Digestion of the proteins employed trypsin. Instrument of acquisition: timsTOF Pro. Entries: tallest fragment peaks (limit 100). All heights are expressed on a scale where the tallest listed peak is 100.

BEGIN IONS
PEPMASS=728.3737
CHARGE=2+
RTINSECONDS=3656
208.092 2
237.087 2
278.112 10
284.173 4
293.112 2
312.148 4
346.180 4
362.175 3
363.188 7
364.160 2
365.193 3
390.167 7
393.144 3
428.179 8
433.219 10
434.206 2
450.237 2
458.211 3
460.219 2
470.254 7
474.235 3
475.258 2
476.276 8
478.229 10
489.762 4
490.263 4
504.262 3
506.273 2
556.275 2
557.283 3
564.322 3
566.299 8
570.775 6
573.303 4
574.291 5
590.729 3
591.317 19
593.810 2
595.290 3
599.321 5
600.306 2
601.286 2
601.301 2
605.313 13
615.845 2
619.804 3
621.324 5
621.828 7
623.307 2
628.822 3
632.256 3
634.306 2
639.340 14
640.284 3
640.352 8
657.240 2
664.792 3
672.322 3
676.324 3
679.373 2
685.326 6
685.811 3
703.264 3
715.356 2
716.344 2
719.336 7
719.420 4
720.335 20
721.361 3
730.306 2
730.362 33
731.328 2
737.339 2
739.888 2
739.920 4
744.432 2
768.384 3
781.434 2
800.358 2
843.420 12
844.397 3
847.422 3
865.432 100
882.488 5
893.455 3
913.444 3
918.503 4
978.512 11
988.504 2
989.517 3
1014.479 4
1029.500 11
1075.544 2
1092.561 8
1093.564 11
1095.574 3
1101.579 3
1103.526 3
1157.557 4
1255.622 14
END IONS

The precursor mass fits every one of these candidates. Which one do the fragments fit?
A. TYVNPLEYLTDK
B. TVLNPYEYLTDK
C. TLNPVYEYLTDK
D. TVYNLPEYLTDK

The answer is D.

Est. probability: 99%
Fragment annotation:
y7: 865.432
b5: 591.317
y5: 639.340
y10: 1255.622
y8: 978.512
b9: 1093.564
int YN: 278.112
b4: 478.229
y7²⁺: 433.219
y9: 1092.561
y4: 476.276
int PEY: 390.167
y3: 363.188
y5-H2O: 621.324
b5-NH3: 574.291
b3-H2O: 346.180
y8²⁺ isotope: 490.263
y8²⁺: 489.762
b5-H2O: 573.303
y7-H2O: 847.422
y6: 768.384
y10-NH3²⁺: 619.804
a4: 450.237
int EY: 293.112
b4-H2O: 460.219
b9-H2O: 1075.544